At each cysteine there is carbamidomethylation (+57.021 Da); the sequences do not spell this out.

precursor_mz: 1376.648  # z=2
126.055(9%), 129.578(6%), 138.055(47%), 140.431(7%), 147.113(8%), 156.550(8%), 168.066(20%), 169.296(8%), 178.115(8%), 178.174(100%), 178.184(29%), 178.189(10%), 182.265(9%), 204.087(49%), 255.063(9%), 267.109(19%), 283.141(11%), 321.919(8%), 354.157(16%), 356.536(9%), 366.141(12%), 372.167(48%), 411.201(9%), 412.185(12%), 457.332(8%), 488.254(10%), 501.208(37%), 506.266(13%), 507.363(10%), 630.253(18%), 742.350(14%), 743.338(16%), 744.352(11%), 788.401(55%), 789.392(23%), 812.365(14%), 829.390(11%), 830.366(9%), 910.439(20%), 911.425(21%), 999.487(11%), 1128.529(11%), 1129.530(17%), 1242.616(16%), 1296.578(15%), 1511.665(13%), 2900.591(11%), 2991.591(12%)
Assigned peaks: 147.113 y1 +K; 506.266 y4 +Q[Deamidated]MV; 788.401 y7 +PAN; 812.365 y14++; 372.167 b3 +AYH; 501.208 b4 +E; 630.253 b5 +Q[Deamidated]; 743.338 b6 +L; 830.366 b7 +S; 1129.530 b10 +VAE; 1242.616 b11 +I; 488.254 y4-H2O; 354.157 b3-H2O; 911.425 b8-H2O; 283.141 int. PAN; 412.185 int. EPAN
ID: AYHEQ[Deamidated]LSVAEITNACFEPANQ[Deamidated]MVK
Posterior probability: 0.70
Close rivals: AYHEQLSVAEITNACFEPANQ[Deamidated]MVK isolated at M+1 (confidence 0.10)
Precursor neutral mass: 2751.281 Da

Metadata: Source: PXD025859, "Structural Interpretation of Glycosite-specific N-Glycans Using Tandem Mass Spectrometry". Proteins reduced (DTT), alkylated (iodoacetamide), trypsin digested twice, desalted on C18/HLB; intact glycopeptides enriched by Oasis MAX and/or ZIC-HILIC in different orders; some treated with exoglycosidases; LC-MS/MS on Orbitrap Fusion Lumos with stepped collision energy. Experimental condition: organism: Mus musculus; material: brain; treatment: sialidase. Peptides were produced with trypsin as the protease. Instrument: Orbitrap Fusion Lumos; fragmentation: HCD.